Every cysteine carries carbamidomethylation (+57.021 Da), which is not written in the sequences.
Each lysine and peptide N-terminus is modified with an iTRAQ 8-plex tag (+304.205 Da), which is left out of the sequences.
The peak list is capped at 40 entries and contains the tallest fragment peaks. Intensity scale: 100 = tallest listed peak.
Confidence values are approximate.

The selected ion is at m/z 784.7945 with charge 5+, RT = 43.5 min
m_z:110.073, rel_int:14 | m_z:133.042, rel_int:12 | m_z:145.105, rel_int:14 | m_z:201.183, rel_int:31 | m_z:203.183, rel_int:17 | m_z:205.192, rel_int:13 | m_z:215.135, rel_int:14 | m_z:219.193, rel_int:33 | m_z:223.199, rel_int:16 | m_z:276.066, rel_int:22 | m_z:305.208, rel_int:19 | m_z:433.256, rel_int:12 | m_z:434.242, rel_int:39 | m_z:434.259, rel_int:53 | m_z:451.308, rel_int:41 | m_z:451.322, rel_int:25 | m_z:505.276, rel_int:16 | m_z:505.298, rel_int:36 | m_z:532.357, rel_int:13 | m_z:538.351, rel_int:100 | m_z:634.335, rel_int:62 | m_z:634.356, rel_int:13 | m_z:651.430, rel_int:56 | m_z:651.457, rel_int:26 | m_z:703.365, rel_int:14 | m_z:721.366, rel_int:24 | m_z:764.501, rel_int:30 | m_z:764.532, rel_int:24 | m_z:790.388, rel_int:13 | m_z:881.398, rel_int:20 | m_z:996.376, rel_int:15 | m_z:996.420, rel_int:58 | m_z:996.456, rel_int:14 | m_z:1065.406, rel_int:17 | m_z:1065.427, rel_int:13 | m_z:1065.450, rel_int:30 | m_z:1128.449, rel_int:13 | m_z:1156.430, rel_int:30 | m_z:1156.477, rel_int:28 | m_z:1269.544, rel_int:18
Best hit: EAESCDCLQGFQLTHSLGGGTGSGMGTLLISK
Estimated probability: 90%
Calculated mass: 3918.9375 Da; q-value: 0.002; Residues whose order the peaks leave open: Q9-L28
Identified fragments: 451.322 (y_1); 538.351 (y_2); 651.430 (y_3); 764.532 (y_4); 434.259 (b_1); 505.298 (b_2); 634.335 (b_3); 721.366 (b_4); 881.398 (b_5); 996.420 (b_6); 1156.477 (b_7); 1269.544 (b_8); 703.365 (b_4-H2O); 276.066 (int. CD); 110.073 (immonium H); 133.042 (immonium C(cam))

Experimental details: The sample material stems from Felis catus. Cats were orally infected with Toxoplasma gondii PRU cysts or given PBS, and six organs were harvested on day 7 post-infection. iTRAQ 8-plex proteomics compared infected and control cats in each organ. Sample conditions: time: 7 days post-infection. The protein sample was treated with trypsin for digestion. Acquisition was done on TripleTOF 5600.